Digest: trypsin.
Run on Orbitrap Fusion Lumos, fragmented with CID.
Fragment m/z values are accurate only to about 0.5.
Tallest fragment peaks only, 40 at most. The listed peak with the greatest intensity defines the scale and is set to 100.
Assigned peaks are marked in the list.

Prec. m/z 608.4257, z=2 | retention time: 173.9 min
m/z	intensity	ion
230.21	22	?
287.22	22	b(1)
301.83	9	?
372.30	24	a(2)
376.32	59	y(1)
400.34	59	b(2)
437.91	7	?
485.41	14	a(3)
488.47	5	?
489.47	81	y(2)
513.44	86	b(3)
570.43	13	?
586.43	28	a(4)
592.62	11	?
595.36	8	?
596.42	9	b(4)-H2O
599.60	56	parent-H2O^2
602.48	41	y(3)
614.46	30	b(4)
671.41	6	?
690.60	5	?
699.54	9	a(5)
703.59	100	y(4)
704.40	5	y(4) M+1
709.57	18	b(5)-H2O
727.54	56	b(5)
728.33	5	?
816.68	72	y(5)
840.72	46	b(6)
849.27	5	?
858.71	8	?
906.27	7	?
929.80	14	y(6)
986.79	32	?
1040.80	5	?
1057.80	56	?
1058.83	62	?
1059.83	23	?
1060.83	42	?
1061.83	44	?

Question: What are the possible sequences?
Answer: [TMT6plex]-GLLTLLK[TMT6plex] [good] or [TMT6plex]-GLLTILK[TMT6plex] [speculative] or [TMT6plex]-GLITLIK[TMT6plex] [speculative]

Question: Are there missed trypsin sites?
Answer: None present.